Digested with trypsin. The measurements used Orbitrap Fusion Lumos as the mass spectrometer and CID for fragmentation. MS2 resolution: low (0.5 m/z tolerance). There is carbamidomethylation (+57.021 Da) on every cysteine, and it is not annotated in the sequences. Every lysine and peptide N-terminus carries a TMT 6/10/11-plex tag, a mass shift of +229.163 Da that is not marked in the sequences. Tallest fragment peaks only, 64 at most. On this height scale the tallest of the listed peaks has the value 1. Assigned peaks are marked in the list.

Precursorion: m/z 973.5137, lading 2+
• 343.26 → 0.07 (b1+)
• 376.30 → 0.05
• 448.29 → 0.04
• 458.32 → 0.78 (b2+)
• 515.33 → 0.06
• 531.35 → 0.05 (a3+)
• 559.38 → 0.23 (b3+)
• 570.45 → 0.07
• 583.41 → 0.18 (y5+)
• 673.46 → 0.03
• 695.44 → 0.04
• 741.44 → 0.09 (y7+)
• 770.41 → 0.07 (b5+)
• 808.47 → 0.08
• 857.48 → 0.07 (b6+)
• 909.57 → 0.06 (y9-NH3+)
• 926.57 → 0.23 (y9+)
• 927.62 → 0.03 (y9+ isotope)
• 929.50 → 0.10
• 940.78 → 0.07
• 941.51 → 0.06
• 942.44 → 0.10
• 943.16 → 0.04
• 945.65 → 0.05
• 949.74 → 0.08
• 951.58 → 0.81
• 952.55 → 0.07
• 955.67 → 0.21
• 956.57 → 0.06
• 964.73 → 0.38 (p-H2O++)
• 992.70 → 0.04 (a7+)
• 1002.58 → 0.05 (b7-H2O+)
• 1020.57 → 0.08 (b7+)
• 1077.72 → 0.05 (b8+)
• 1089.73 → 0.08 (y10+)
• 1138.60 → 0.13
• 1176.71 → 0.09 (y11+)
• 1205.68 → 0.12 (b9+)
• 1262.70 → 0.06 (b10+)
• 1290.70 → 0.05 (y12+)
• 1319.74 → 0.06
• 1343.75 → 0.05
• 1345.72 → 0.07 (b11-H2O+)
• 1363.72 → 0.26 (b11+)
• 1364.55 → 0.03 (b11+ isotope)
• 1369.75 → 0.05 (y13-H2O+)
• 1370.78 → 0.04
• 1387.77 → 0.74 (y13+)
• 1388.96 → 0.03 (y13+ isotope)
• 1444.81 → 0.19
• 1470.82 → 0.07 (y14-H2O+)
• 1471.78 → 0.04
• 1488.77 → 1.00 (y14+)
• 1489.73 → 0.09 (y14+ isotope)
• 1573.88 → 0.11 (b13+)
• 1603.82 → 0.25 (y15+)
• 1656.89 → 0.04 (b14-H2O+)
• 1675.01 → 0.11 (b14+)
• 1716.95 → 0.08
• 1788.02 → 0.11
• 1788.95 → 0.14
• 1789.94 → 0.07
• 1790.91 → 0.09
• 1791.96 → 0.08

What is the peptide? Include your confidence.
LDTPNSYGQGTPLTPR
Confidence: almost certain